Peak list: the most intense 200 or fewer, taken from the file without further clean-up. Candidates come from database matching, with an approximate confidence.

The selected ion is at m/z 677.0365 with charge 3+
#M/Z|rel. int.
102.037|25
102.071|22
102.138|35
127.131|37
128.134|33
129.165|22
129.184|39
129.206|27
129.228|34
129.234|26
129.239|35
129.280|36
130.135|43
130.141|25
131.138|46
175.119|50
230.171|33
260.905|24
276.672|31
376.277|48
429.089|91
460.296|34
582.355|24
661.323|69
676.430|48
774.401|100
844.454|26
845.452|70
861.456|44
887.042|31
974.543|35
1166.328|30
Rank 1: [+229.1629]-C[+57.0215]AEALAPLLSSLNVADR (prob. 0.90)
Precursor mass error: +0.0 ppm
Intensity explained: 46%
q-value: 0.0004
Peak annotations: 175.119 y1, 861.456 y8, 974.543 y9, 661.323 b4, 774.401 b5, 845.452 b6, 230.171 cleaved tag, 127.131 reporter ion, 128.134 reporter ion, 130.135 reporter ion, 130.141 reporter ion, 131.138 reporter ion

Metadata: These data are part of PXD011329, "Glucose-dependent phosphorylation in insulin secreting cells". Sample species: Rattus norvegicus. Experimental condition: strain: INS-1E; material: cell lysate; medium: Krebs-Ringer bicarbonate HEPES buffer; multiplexed conditions: high glucose 16.7 mM and low glucose 2.5 mM at 5, 30 and 60 min. enzyme=trypsin. Run on LTQ Orbitrap Elite.